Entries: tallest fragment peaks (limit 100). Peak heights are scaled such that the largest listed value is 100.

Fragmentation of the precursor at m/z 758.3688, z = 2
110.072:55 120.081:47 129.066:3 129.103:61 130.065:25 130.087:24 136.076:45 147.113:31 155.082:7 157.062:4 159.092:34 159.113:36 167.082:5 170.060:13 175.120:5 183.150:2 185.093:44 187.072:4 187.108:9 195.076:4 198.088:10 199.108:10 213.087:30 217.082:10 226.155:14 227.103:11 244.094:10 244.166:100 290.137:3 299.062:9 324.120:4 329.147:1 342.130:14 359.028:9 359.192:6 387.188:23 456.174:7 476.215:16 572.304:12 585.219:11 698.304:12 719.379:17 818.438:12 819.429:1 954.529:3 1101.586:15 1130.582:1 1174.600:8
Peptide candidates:
- DPEGGEIVFGGVDPK (99%)
Calculated mass: 1514.7253 Da
Precursor mass error: -1.5 ppm
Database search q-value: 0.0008
Measured neutral mass: 1514.723 Da
Order not fixed by the main ion series: D1-P2, G10-V12
Peak annotations: 120.081 (imm F); 129.103 (y1-H2O); 130.087 (y1-NH3); 147.113 (y1); 185.093 (a2); 187.072 (int EG); 195.076 (b2-H2O); 199.108 (int PE-CO); 213.087 (b2); 226.155 (y2-H2O); 227.103 (int PE); 244.094 (int EGG); 244.166 (y2); 324.120 (b3-H2O); 329.147 (int GGVD); 342.130 (b3); 359.192 (y3); 456.174 (b5); 572.304 (y6); 585.219 (b6); 698.304 (b7); 719.379 (y7); 818.438 (y8); 1174.600 (y12)

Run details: Species: Arabidopsis thaliana. Liquid-grown seedling roots treated with NAA; DTSSP crosslinking, microsome solubilisation in CHAPS, anti-GFP magnetic bead co-IP; short SDS-PAGE, in-gel trypsin digestion; C18 nanoLC 60 min gradient, Q Exactive HF, top-12 HCD. Experimental condition: strain: Col-0; material: roots; treatment: naphthyl acetic acid; dose: 5 µM; time: 3 days after treatment (17 days growth); medium: 0.3x Murashige and Skoog, 1% sucrose, liquid; extract: anti-GFP co-immunoprecipitation of crosslinked microsomes. Proteins were subjected to digestion with trypsin.